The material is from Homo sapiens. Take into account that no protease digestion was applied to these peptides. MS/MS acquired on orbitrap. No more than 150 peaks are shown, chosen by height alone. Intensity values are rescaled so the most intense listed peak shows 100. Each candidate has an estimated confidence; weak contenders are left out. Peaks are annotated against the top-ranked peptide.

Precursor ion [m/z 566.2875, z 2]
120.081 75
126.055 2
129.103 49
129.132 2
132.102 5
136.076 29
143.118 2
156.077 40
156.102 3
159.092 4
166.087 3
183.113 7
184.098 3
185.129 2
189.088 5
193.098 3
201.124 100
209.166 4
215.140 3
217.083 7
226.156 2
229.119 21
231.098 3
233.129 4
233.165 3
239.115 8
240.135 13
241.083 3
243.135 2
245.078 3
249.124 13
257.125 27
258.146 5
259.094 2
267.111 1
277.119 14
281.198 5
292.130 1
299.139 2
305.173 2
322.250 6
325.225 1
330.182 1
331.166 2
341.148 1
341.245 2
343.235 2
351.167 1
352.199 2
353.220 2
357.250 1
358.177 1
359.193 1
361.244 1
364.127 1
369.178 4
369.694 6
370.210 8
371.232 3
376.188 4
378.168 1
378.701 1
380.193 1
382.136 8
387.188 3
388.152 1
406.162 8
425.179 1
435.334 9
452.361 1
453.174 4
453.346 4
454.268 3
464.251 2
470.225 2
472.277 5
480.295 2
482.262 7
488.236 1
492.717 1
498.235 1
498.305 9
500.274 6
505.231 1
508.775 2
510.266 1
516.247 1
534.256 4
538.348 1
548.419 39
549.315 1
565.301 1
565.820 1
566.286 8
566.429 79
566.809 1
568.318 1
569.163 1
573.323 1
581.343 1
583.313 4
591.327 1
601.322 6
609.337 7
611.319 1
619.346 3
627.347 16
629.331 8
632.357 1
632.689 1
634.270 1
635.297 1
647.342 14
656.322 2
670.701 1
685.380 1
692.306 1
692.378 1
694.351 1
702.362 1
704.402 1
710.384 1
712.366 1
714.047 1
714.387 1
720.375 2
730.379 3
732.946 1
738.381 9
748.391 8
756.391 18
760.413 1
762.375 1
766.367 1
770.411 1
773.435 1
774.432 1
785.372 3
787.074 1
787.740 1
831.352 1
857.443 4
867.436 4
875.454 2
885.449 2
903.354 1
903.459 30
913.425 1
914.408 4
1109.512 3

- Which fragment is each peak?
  [(156.077, "y1 +H"), (257.125, "y2 +T"), (370.210, "y3 +I"), (498.305, "y4 +K"), (627.347, "y5 +E"), (756.391, "y6 +E"), (378.701, "y6²⁺"), (903.459, "y7 +F"), (508.775, "y8²⁺ +L"), (229.119, "b2 +DL"), (376.188, "b3 +F"), (505.231, "b4 +E"), (634.270, "b5 +E"), (762.375, "b6 +K"), (875.454, "b7 +I"), (239.115, "y2-H2O"), (352.199, "y3-H2O"), (480.295, "y4-H2O"), (609.337, "y5-H2O"), (305.173, "y5-H2O²⁺"), (738.381, "y6-H2O"), (369.694, "y6-H2O²⁺"), (885.449, "y7-H2O"), (358.177, "b3-H2O"), (857.443, "b7-H2O"), (201.124, "a2"), (566.286, "p²⁺"), (215.140, "IT internal"), (231.098, "EE-CO internal"), (240.135, "EK-H2O internal"), (241.083, "EE-H2O internal"), (249.124, "FE-CO internal"), (258.146, "EK internal"), (259.094, "EE internal"), (277.119, "FE internal"), (325.225, "KIT-H2O internal"), (343.235, "KIT internal"), (353.220, "EKI-H2O internal"), (369.178, "EEK-H2O internal"), (371.232, "EKI internal"), (387.188, "EEK internal"), (388.152, "FEE-H2O internal"), (406.162, "FEE internal"), (472.277, "EKIT internal"), (500.274, "EEKI internal"), (534.256, "FEEK internal"), (120.081, "immonium F")]

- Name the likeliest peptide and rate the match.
  1. DLFEEKITH - 99%

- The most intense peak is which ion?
  Peak at m/z 201.124, assigned a2: the first 2 residues (DL), charge 1+, minus CO.

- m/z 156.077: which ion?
  The ion observed at m/z 156.077 is y1. It represents the last residue (H), charge 1+.

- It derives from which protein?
  Guanine nucleotide-binding protein G(i) subunit alpha-2 (GNAI2, P04899), residues 273 to 281.

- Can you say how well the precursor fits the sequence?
  Calculation gives m/z 566.2877, hence an error of -0.3 ppm.